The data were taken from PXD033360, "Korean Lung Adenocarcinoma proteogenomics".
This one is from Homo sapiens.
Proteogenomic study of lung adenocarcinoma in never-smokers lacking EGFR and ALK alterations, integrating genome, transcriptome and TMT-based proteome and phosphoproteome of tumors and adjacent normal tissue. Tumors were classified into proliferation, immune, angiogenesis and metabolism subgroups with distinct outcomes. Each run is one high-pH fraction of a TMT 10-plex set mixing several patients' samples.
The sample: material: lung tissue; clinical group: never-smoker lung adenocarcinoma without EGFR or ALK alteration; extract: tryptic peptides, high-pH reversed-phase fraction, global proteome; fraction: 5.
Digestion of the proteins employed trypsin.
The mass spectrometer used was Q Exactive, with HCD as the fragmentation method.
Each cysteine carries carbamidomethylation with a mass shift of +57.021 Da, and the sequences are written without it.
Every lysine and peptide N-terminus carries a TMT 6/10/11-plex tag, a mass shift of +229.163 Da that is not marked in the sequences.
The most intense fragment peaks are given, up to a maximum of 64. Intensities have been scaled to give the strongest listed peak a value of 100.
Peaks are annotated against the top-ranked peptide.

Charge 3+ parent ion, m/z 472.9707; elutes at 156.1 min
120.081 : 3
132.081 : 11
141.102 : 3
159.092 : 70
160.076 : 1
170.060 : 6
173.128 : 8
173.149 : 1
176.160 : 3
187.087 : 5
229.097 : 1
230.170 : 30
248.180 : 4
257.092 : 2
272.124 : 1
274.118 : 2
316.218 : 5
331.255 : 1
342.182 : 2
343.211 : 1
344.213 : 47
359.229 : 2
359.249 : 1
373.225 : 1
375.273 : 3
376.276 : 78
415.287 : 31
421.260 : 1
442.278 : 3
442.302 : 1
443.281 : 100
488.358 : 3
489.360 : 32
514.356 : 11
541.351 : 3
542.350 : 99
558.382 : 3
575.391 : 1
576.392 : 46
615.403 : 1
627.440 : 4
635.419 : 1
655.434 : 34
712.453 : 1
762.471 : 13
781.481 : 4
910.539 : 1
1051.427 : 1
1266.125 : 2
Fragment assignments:
376.276 → y1
489.360 → y2
576.392 → y3
762.471 → y4
344.213 → b1
443.281 → b2
542.350 → b3
655.434 → b4
359.249 → y1-NH3
558.382 → y3-H2O
373.225 → y4-NH3^2
910.539 → b6-H2O
316.218 → a1
415.287 → a2
514.356 → a3
627.440 → a4
274.118 → internal WS
159.092 → immonium W
230.170 → tag ion
Suggested sequence: NVVIWSIK
Estimated probability: 99%
Molecular formula: C62[13C]8H115N13[15N]2O15
Precursor mass error: -0.2 ppm
Share of listed intensity explained: 88%
Backbone bonds with an ion: 7 of 7
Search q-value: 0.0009
From protein: AP-1 complex subunit mu-2 (AP1M2, Q9Y6Q5)
Precursor neutral mass: 1415.890 Da
Order taken from the database: none